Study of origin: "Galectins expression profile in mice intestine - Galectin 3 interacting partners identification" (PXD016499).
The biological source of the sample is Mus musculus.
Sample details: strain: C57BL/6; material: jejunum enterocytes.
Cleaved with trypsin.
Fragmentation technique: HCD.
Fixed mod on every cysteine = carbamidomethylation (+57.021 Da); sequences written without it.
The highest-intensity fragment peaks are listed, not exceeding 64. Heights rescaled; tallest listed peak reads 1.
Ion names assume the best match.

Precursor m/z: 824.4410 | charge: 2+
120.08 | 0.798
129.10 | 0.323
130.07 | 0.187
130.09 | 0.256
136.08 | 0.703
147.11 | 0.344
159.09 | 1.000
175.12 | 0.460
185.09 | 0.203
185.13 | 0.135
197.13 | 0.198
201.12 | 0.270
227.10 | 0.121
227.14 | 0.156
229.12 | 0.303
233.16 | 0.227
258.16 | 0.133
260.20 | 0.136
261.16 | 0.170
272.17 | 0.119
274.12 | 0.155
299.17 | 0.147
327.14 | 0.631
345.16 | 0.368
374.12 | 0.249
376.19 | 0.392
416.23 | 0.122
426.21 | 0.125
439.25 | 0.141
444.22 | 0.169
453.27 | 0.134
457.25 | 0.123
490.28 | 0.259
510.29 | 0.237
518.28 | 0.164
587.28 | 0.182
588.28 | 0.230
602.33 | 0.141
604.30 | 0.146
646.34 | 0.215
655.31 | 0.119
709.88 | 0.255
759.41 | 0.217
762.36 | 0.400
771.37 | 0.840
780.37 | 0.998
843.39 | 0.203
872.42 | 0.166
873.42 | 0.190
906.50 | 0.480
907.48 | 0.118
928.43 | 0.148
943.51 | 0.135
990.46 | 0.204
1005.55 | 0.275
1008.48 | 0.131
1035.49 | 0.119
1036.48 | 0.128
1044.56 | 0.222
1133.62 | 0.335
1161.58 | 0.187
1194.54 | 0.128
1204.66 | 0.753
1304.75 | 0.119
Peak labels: 120.08 -> immonium F; 129.10 -> y1-H2O; 130.09 -> y1-NH3; 147.11 -> y1; 159.09 -> immonium W; 299.17 -> VAQ internal; 327.14 -> b3-H2O; 345.16 -> b3; 416.23 -> a4; 426.21 -> b4-H2O; 444.22 -> b4; 518.28 -> y4; 646.34 -> y5; 759.41 -> y6; 872.42 -> b8-NH3; 906.50 -> y7; 1005.55 -> y8; 1133.62 -> y9; 1204.66 -> y10
Matches: {"ASWVAQVFLQELEK": "high"}
Mods: none | Molecular formula: C77H118N18O22 | Theoretical neutral mass: 1646.8668 Da | Precursor mass error: +0.4 ppm | Share of listed intensity explained: 39% | Bond coverage: 9 of 13 | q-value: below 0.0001 | Precursor neutral mass: 1646.867 Da | Residues the ladder does not order: A1-W3, E11-E13
Looks chimeric with: FIDVPTLCEMLNYTPSPSNNR (3+), giving 175.12 -> y1; 261.16 -> b2; 376.19 -> b3; 587.28 -> y5; 771.37 -> y7; 1035.49 -> y9